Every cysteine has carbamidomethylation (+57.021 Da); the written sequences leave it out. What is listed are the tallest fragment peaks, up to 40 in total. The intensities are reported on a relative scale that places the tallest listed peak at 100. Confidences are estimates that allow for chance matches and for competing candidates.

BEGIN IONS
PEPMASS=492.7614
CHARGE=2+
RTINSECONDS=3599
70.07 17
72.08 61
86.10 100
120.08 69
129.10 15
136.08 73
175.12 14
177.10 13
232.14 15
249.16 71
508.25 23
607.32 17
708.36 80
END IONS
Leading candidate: IYTVFEGR
Estimated probability: 99%
Modifications: none
Chemical formula: C46H69N11O13
Mass error: +0.6 ppm
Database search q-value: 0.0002
Fragment matches: 72.08 [imm V], 86.10 [imm L/I], 120.08 [imm F], 136.08 [imm Y], 175.12 [y1], 232.14 [y2], 249.16 [a2], 508.25 [y4], 607.32 [y5], 708.36 [y6]

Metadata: The analysed material came from Microbacterium sp. Recorded for this sample: strain: Viu2A. Peptides were generated by digestion with trypsin. Spectra from Q Exactive HF.